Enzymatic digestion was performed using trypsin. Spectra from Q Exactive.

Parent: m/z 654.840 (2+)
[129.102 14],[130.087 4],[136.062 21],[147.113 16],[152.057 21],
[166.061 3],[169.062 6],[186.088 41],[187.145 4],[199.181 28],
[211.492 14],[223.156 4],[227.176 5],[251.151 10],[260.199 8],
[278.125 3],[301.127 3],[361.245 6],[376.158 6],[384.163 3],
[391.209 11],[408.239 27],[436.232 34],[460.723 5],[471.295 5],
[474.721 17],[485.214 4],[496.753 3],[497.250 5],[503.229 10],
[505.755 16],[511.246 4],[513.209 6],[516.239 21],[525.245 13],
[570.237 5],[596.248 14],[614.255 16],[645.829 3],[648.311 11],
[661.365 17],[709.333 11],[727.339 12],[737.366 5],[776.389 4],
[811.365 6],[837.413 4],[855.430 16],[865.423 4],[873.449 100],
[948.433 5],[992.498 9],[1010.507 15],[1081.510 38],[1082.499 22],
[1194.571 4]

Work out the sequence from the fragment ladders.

In neutral form, the 2+ precursor at m/z 654.840 has a mass of 1307.665 Da.

For the y series, read from the C-terminus and start from water plus a proton (19.018):
y1 147.113: +128.095 = K
y2 260.199: +113.086 = L/I
y3 361.245: +101.046 = T
y5 661.365: +300.120 = a gap (could be H + Y, or N + W, in either order)
y6 776.389: +115.024 = D
y7 873.449: +97.060 = P
y8 1010.507: +137.058 = H
MH+ exceeds the last y ion by 298.17, corresponding to an unread stretch

b series (read from the N-terminus; start 1.007, a proton):
b2 186.088: +185.081 = a gap (could be A + N, or G + Q, in either order)
b4 436.232: +250.144 = a gap (could be H + L/I, in either order)
b6 648.311: +212.079 = a gap (could be D + P, in either order)
b8 948.433: +300.122 = a gap (could be H + Y, or N + W, in either order)
Remainder from the last b ion to MH+ minus water: 342.23 = an unread stretch

b 186.088 plus y 1010.507 differs from the neutral mass plus two protons by 113.09 = L/I

So far the sequence reads <gap 185.081>LHPD<gap 300.122>TLK, with masses in place of the unread parts. Read L as L or I.

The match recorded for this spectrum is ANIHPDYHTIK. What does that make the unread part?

185.081 Da is AN, whose residues add up to 185.080.
300.122 Da is YH, whose residues add up to 300.122.
The peptide's calculated mass is 1307.662 Da.

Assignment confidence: very strong
Interpreted peaks:
m/z 129.102: y1-H2O
m/z 130.087: y1-NH3
m/z 147.113: y1
m/z 169.062: b2-NH3
m/z 186.088: b2
m/z 223.156: IH-CO internal
m/z 251.151: IH internal
m/z 260.199: y2
m/z 301.127: YH internal
m/z 361.245: y3
m/z 408.239: a4
m/z 436.232: b4
m/z 474.721: b8 2+
m/z 496.753: y8-H2O 2+
m/z 505.755: y8 2+
m/z 513.209: HPDY internal
m/z 516.239: b9-H2O 2+
m/z 525.245: b9 2+
m/z 614.255: PDYHT internal
m/z 645.829: precursor-H2O 2+
m/z 648.311: b6
m/z 661.365: y5
m/z 727.339: PDYHTI internal
m/z 776.389: y6
m/z 855.430: y7-H2O
m/z 873.449: y7
m/z 948.433: b8
m/z 992.498: y8-H2O
m/z 1010.507: y8